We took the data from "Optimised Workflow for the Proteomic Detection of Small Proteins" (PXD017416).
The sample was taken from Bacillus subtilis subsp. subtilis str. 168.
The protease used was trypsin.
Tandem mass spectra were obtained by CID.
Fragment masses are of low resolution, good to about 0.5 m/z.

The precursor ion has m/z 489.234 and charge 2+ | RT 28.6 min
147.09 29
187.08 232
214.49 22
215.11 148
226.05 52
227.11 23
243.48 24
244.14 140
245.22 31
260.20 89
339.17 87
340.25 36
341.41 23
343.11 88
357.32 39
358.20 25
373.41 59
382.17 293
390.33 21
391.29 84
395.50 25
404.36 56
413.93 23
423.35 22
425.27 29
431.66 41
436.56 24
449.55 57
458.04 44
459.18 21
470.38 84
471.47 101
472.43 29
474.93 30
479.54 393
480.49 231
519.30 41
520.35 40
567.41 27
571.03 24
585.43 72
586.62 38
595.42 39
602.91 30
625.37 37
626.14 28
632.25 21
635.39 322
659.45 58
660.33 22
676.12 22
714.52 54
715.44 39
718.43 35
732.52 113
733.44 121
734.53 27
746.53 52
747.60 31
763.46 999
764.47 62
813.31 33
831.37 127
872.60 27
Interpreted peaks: y1 +K = 147.09, y2 +L = 260.20, y3 +M = 391.29, y5 +DE = 635.39, y6 +Q = 763.46, y6²⁺ = 382.17, b2 +DV = 215.11, b3 +Q = 343.11, b6 +DEM = 718.43, b7 +L = 831.37, b7-H2O = 813.31, a2 = 187.08, y6 M+1 = 764.47
Assignment: DVQDEMLK - high
Modified residues: none
Molecular formula: C40H68N10O16S
Protein match: 3-oxoacyl-[acyl-carrier-protein] reductase FabG (fabG, P51831)
Position in protein: 198-205